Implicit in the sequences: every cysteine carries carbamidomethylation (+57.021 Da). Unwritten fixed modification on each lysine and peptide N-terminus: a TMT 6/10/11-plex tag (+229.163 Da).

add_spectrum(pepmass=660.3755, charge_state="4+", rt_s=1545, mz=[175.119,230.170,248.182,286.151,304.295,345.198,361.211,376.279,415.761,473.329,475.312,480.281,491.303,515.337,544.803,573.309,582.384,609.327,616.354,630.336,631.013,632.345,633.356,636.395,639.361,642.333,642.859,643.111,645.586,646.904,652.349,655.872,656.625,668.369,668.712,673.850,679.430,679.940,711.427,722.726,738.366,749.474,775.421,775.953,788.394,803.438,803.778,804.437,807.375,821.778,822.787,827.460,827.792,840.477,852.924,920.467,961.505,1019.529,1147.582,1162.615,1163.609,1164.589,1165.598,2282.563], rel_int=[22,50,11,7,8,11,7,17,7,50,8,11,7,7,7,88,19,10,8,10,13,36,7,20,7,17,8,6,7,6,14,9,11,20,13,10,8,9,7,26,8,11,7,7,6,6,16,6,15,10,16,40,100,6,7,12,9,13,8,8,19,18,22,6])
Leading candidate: GGKEEEEEEGKIYPK
Conf.: confident
Alternatives: none
Calculated monoisotopic mass: 2637.4673 Da | Precursor mass error: +2.1 ppm | Explained intensity: 31% | Cleavages seen: 10 of 14 | Protein's organism: Rattus norvegicus | Observed mass: 2637.473 Da
Annotated peaks:
y1 376.279
y2 473.329
y3 636.395
y4 749.474
y6++ 582.384
y7++ 646.904
y8++ 711.427
y9++ 775.953
y10++ 840.477
b4++ 415.761
b5++ 480.281
b6++ 544.803
b7++ 609.327
b8++ 673.850
b9++ 738.366
b12+++ 668.369
b13+++ 722.726
prec-H2O++++ 655.872
int. KEE 616.354
cleaved tag 230.170
Further peaks fit a co-eluting peptide: MSTEEIVQR, charge 2, m/z 661.35; its peaks: y1 175.119, b5 807.375, b6 920.467, y8 961.505, b7 1019.529

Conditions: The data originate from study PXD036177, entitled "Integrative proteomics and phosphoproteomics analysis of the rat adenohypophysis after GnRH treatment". The sample is from Rattus norvegicus. Recorded for this sample: material: adenohypophysis; multiplexed conditions: negative control and GnRH (gonadorelin) treated. enzyme=trypsin. Fragmentation: HCD; instrument: Q Exactive HF.